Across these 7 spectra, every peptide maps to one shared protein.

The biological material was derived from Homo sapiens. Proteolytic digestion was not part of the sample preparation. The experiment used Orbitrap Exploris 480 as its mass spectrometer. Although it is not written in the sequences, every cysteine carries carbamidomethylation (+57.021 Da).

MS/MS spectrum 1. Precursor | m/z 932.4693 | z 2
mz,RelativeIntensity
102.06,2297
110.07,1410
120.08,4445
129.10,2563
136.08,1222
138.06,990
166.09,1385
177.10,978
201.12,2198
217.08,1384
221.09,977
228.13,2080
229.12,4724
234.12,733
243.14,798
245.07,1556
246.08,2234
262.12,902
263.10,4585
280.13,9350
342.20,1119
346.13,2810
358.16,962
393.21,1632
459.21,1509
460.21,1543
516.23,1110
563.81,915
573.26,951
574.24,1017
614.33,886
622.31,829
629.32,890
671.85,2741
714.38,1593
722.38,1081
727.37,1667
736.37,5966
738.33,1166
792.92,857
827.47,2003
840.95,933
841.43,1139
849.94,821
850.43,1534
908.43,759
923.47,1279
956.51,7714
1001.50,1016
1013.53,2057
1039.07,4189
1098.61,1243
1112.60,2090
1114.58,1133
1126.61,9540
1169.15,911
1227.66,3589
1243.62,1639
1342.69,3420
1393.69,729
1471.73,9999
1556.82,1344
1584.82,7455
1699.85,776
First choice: VELESRLEGLTDEINF
Probability: 99%
Other candidates: none found
Identified fragments: {"1471.73": "b13", "1126.61": "b10", "280.13": "y2", "956.51": "b8", "1584.82": "b14", "736.37": "b13^2", "229.12": "b2", "263.10": "y2-17", "120.08": "imm(F)", "1227.66": "b11", "1342.69": "b12", "346.13": "int(TDE)", "671.85": "b12^2", "102.06": "imm(E)", "201.12": "a2", "228.13": "int(IN)", "1013.53": "b9", "827.47": "b7", "727.37": "b13-18^2", "393.21": "y3", "714.38": "b6", "459.21": "int(ELES)", "166.09": "y1", "217.08": "int(ES)", "1556.82": "a14", "923.47": "parent-18^2", "1098.61": "a10", "738.33": "y6", "841.43": "b15-17^2", "342.20": "b3", "358.16": "int(DEI)", "563.81": "b10^2", "262.12": "y2-18", "614.33": "b11^2", "792.92": "b14^2", "849.94": "b15^2", "243.14": "int(EL)", "908.43": "y8", "1393.69": "y12"}

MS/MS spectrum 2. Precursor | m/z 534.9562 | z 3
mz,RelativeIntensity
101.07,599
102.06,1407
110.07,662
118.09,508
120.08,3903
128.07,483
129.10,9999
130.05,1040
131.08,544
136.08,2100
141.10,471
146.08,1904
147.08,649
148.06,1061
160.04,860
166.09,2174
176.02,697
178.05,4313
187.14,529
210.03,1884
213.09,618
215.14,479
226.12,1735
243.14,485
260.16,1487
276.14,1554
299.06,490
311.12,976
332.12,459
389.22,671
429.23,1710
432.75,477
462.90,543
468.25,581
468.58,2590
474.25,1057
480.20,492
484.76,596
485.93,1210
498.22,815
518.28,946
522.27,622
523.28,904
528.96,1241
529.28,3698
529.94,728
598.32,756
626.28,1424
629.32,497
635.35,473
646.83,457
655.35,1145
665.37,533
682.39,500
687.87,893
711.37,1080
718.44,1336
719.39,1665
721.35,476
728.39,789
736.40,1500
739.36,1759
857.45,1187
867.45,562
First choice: [Gln->pyro-Glu]-QEKEQIKTLNNKF
Probability: 99%
Other candidates: none found
Identified fragments: {"120.08": "imm(F)", "529.28": "parent-17^3", "166.09": "y1", "739.36": "b6", "719.39": "b12^2", "736.40": "y6", "626.28": "b5", "102.06": "imm(E)", "528.96": "parent-18^3", "655.35": "b11^2", "711.37": "a6", "498.22": "b4", "598.32": "b10^2", "522.27": "y4", "213.09": "a2", "101.07": "imm(Q)", "484.76": "b8^2", "867.45": "b7", "432.75": "y7^2", "721.35": "b6-18", "635.35": "y5", "646.83": "b11-17^2"}

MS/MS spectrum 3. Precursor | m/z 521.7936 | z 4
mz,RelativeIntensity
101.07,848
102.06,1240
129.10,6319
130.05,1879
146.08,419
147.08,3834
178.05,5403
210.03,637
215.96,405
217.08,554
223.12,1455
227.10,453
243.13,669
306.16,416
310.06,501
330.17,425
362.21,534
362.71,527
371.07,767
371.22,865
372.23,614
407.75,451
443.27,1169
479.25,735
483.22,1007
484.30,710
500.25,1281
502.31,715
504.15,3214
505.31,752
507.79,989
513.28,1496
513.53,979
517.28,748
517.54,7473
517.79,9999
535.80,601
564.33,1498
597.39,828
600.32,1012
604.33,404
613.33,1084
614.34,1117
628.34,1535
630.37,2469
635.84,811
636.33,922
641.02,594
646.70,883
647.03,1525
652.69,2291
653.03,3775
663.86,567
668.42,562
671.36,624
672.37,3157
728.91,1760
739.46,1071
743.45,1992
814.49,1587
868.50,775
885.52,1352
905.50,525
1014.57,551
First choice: KDANAKLSELEAALQRAKQ
Probability: 99%
Other candidates: none found
Identified fragments: {"517.79": "parent-17^4 M+1", "517.54": "parent-17^4", "147.08": "y1", "653.03": "y18^3 M+1", "672.37": "y12^2", "630.37": "y5", "652.69": "y18^3", "743.45": "y6", "130.05": "y1-17", "728.91": "y13^2", "814.49": "y7", "628.34": "b6", "647.03": "b18^3 M+1", "564.33": "y10^2", "885.52": "y8", "500.25": "b5", "102.06": "imm(E)", "443.27": "y8^2", "614.34": "y17^3", "613.33": "y5-17", "600.32": "b11^2", "483.22": "b5-17", "507.79": "y9^2", "636.33": "b12^2 M+1", "646.70": "b18^3", "371.22": "b7^2", "101.07": "imm(Q)", "635.84": "b12^2", "868.50": "y8-17", "517.28": "parent-18^4", "479.25": "b9^2", "502.31": "y4", "484.30": "y4-18", "243.13": "int(EL)", "671.36": "b13^2", "372.23": "y6^2", "535.80": "b10^2", "663.86": "y12-17^2", "217.08": "int(SE)", "1014.57": "y9", "362.21": "b7-18^2", "362.71": "b7-17^2", "905.50": "b17^2", "227.10": "b2-17", "407.75": "y7^2", "330.17": "int(LSE)", "306.16": "b6-17^2"}

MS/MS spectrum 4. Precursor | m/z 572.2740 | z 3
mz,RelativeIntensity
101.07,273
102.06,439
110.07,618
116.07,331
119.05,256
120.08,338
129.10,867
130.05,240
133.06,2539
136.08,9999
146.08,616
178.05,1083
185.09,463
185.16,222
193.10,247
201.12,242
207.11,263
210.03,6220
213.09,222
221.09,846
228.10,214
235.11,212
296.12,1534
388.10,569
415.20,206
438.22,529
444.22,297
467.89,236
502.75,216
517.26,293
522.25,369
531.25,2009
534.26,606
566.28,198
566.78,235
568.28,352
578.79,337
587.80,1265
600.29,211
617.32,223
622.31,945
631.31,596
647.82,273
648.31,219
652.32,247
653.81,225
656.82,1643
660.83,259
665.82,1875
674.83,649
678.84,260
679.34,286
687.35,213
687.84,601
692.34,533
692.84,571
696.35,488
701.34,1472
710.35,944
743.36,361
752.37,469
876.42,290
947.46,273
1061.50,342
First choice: HTKTTSGYAGGLSSAYGG
Probability: 99%
Other candidates: none found
Identified fragments: {"136.08": "imm(Y)", "133.06": "y2", "531.25": "b11^2", "665.82": "b14-18^2", "296.12": "y3", "701.34": "b15-18^2", "587.80": "b12^2", "622.31": "b13-18^2", "710.35": "b15^2", "221.09": "int(GY)", "674.83": "b14^2", "110.07": "imm(H)", "631.31": "b13^2", "522.25": "b11-18^2", "1061.50": "b11", "578.79": "b12-18^2", "876.42": "b8", "947.46": "b9", "207.11": "int(YA-28)", "193.10": "int(GY-28)", "201.12": "int(LS)", "502.75": "b10^2", "235.11": "int(YA)", "566.28": "parent-18^3"}

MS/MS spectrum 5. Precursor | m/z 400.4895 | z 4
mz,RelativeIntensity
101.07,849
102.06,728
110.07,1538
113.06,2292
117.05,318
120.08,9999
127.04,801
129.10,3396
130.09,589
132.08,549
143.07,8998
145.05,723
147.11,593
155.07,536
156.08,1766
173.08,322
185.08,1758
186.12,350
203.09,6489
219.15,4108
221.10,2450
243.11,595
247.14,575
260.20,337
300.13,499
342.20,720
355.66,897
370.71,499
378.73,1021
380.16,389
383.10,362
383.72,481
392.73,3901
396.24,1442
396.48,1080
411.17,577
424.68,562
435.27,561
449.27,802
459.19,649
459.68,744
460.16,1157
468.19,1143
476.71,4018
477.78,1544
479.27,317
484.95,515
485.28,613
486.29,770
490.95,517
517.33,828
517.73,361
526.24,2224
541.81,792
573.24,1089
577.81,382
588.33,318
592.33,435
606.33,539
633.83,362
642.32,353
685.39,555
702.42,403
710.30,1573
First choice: RRQLETLGQEKLK
Probability: 99%
Other candidates: none found
Identified fragments: {"392.73": "b6^2", "129.10": "y1-18", "477.78": "b8^2", "396.24": "parent-17^4", "396.48": "parent-17^4 M+1", "101.07": "imm(Q)", "517.33": "y4", "449.27": "b7^2", "541.81": "b9^2", "102.06": "imm(E)", "342.20": "b5^2", "485.28": "b12^3 M+1", "147.11": "y1", "130.09": "y1-17", "685.39": "y6-17", "606.33": "b10^2", "484.95": "b12^3", "383.72": "b6-18^2", "702.42": "y6", "260.20": "y2"}

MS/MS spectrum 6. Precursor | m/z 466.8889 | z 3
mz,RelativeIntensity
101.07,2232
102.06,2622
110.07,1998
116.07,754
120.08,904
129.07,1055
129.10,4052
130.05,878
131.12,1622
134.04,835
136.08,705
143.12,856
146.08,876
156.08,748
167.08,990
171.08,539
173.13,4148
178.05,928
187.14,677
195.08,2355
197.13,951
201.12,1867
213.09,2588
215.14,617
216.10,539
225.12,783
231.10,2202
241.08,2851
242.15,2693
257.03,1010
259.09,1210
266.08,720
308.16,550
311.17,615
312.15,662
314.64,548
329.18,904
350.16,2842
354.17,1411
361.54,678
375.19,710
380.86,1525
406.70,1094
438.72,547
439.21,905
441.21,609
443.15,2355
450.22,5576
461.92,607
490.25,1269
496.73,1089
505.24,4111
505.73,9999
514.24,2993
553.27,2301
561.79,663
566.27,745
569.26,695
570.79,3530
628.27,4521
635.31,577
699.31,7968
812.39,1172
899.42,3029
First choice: EELQSLAGKHGDD
Probability: 99%
Other candidates: none found
Identified fragments: {"505.73": "y10-17^2", "699.31": "y7", "450.22": "y9^2", "628.27": "y6", "173.13": "int(SL-28)", "505.24": "y10-18^2", "570.79": "y11^2", "899.42": "y9", "514.24": "y10^2", "241.08": "b2-18", "350.16": "y7^2", "242.15": "int(LQ)", "102.06": "a1", "443.15": "y4", "101.07": "imm(Q)", "231.10": "a2", "110.07": "imm(H)", "201.12": "int(SL)", "380.86": "y11^3", "354.17": "b3-18", "259.09": "b2", "812.39": "y8", "406.70": "y8^2", "129.07": "int(AG)", "329.18": "int(LQS)", "134.04": "y1", "569.26": "b5-18", "561.79": "y11-18^2", "311.17": "int(LQS-18)", "441.21": "y9-18^2", "635.31": "y12^2", "314.64": "y6^2", "216.10": "int(QS)"}

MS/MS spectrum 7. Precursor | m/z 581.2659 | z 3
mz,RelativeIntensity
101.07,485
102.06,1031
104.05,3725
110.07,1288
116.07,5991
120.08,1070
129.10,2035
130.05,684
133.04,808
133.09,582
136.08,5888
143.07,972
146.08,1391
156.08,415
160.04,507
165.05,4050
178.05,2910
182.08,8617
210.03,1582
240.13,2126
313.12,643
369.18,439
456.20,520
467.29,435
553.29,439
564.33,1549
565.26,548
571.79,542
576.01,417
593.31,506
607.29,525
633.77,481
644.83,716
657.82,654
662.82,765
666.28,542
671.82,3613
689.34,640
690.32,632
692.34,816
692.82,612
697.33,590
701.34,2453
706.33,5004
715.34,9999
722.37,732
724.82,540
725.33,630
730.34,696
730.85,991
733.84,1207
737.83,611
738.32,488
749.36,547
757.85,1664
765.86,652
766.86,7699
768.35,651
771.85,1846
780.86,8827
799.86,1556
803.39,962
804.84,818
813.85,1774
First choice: EDIANRSRAEAESMY
Probability: 99%
Other candidates: none found
Identified fragments: {"715.34": "b13^2", "780.86": "b14^2", "182.08": "y1", "136.08": "imm(Y)", "706.33": "b13-18^2", "104.05": "imm(M)", "671.82": "b12^2", "771.85": "b14-18^2", "102.06": "a1", "662.82": "b12-18^2", "313.12": "y2", "692.82": "y12^2", "749.36": "y13^2", "571.79": "b10^2", "607.29": "b11^2"}

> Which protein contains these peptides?
Keratin, type II cytoskeletal 8 (KRT8, P05787).

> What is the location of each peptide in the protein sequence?
QEKEQIKTLNNKF (90-102), RRQLETLGQEKLK (148-160), VELESRLEGLTDEINF (208-223), EDIANRSRAEAESMY (268-282), EELQSLAGKHGDD (287-299), KDANAKLSELEAALQRAKQ (347-365), HTKTTSGYAGGLSSAYGG (412-429).

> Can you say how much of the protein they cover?
Of the 483 residues in the protein, the peptides cover 107, or 22%.